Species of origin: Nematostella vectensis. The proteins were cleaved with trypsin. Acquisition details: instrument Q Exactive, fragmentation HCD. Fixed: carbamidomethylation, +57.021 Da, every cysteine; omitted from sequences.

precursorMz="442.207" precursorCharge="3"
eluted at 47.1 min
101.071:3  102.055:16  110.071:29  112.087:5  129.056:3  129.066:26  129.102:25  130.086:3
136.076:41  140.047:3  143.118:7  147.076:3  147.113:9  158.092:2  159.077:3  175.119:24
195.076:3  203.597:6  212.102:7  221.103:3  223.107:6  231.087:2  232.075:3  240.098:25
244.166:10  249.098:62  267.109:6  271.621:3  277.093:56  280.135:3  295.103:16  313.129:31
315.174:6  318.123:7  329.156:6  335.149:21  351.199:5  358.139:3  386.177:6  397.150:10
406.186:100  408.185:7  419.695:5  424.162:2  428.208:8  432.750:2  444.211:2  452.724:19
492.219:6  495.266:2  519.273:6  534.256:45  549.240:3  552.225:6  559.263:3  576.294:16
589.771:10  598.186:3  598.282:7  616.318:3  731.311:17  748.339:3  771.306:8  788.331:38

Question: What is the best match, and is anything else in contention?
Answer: EQYRGDGIACR [0.99]

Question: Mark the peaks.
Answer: immonium Q 101.071, a_1+ 102.055, immonium R-NH3 112.087, immonium Y 136.076, y_1-NH3+ 158.092, y_1+ 175.119, y_3++ 203.597, int. AC 232.075, b_2-H2O+ 240.098, b_4-H2O++ 280.135, y_2-NH3+ 318.123, int. RGD 329.156, y_2+ 335.149, int. RGDG 386.177, y_3+ 406.186, y_8-NH3++ 444.211, y_8++ 452.724, int. YRGD 492.219, y_4+ 519.273, y_9++ 534.256, b_4-H2O+ 559.263, y_5+ 576.294, y_10-NH3++ 589.771, y_10++ 598.282, b_6-H2O+ 731.311, y_7+ 748.339, b_7-H2O+ 788.331

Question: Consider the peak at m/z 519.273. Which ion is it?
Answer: m/z 519.273 = y_4+; the last 4 residues (IACR), charge 1+.

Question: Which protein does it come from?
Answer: 2-oxoisovalerate dehydrogenase subunit alpha (NEMVEDRAFT_v1g183894, A7RZV6), residues 275 to 285.